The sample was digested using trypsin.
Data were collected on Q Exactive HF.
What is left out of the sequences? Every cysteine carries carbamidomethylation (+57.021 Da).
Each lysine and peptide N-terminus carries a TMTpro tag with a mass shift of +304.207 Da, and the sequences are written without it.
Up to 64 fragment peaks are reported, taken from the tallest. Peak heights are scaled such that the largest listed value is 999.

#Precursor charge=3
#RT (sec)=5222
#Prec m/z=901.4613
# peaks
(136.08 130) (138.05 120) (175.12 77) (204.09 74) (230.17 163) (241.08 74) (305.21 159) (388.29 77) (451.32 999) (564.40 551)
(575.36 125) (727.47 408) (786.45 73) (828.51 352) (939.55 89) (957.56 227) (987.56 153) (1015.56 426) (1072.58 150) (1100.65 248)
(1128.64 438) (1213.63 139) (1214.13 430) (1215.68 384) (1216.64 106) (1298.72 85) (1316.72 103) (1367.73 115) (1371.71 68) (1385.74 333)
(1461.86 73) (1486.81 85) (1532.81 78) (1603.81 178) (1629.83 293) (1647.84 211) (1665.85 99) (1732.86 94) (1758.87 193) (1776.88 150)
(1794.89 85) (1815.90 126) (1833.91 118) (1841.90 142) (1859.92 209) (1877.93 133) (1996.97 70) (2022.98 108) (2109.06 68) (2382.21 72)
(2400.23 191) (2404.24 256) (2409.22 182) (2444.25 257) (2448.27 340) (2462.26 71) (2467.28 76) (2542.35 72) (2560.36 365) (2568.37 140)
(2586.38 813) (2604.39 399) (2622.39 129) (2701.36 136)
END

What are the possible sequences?
RNPNTQLSTS[+79.9663]FDETYIK
Posterior probability: 95%
Close rivals: nothing close

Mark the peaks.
{"451.32": "y1", "564.40": "y2", "1128.64": "b7", "1015.56": "b6", "727.47": "y3", "1215.68": "b8", "828.51": "y4", "1385.74": "b10-H3PO4", "1100.65": "a7", "957.56": "y5", "1647.84": "b12-H3PO4", "305.21": "intact tag", "987.56": "a6", "1776.88": "b13-H3PO4", "1072.58": "y6", "1877.93": "b14-H3PO4", "136.08": "imm Y", "575.36": "b2", "1316.72": "b9", "939.55": "y5-H2O", "1298.72": "b9-H2O", "1532.81": "b11-H3PO4", "786.45": "b4"}

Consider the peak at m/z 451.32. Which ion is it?
Ion y1 is the peak at m/z 451.32: the last residue (K), charge 1+.

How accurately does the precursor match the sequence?
The deviation from the calculated m/z of 901.4609 is +0.4 ppm.